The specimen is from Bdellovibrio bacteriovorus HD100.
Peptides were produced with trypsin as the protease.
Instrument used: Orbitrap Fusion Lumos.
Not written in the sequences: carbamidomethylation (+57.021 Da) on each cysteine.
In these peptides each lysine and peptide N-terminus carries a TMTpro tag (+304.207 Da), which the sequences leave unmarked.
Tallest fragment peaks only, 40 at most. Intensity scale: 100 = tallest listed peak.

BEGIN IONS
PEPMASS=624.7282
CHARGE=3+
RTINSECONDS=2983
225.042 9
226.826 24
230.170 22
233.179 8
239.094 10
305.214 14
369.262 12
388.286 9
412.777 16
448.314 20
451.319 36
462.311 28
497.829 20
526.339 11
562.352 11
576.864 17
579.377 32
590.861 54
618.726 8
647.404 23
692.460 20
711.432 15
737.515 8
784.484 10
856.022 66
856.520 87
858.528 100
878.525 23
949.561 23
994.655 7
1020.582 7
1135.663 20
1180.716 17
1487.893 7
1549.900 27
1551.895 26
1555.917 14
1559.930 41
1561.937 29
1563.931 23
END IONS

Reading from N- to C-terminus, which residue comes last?
Residue: lysine (K).

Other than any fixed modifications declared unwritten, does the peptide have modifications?
No, nothing to report.

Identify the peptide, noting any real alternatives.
{"KSVAGEIQK": "almost certain, 99%"}

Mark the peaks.
cleaved tag 305.214
b1^2 369.262
b2^2 412.777
y1 451.319
b3^2 462.311
b4^2 497.829
b5^2 526.339
y2-NH3 562.352
y2 579.377
b6^2 590.861
precursor-H2O^3 618.726
b7^2 647.404
y3 692.460
b8^2 711.432
b1 737.515
y5 878.525
y6 949.561
b4 994.655
y8 1135.663
b6 1180.716

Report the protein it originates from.
Microtubule binding protein (Bd1167, Q6MNS1), residues 338 to 346.

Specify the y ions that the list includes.
y1, y2, y3, y5, y6 and y8.

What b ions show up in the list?
b1, b2, b3, b4, b5, b6, b7 and b8.